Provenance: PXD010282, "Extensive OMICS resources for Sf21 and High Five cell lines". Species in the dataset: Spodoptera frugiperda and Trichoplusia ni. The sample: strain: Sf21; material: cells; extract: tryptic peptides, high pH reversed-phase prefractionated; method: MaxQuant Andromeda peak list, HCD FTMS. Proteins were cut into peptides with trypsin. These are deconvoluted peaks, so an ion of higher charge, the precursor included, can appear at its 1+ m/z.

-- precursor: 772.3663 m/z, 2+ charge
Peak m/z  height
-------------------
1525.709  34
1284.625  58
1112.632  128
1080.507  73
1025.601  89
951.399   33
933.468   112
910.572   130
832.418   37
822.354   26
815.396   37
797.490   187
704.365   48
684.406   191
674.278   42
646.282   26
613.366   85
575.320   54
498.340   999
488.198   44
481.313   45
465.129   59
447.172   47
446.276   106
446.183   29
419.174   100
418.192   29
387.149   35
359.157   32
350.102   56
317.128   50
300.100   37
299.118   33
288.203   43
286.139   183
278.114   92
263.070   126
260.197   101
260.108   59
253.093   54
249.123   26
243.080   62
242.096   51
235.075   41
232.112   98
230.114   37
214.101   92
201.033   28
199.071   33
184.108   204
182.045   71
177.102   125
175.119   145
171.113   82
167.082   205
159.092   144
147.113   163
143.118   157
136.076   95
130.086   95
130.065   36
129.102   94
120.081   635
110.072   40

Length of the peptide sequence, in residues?
Its length is 12 residues.

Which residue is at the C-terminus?
K (lysine).

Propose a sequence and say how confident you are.
QMGFFTQEEWLK
Estimated confidence: secure

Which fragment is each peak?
{"y1": 147.113, "y2": 260.197, "y3": 446.276, "y4": 575.320, "y5": 704.365, "y6": 832.418, "y7": 933.468, "y10": 1284.625, "b2": 260.108, "b3": 317.128, "y1-H2O": 129.102, "y1-NH3": 130.086, "y6-NH3": 815.396, "b2-H2O": 242.096, "b2-NH3": 243.080, "b3-H2O": 299.118, "b3-NH3": 300.100, "b4-H2O": 446.183, "b4-NH3": 447.172, "b7-H2O": 822.354, "b8-H2O": 951.399, "a2": 232.112, "int. TQE": 359.157, "int. QEE": 387.149, "int. TQEE": 488.198, "imm(F)": 120.081, "imm(W)": 159.092}

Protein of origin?
Defective in cullin neddylation protein (LOC118276190, A0A9R0EQ51, Spodoptera frugiperda), residues 111 to 122 (shared; other genes: 1).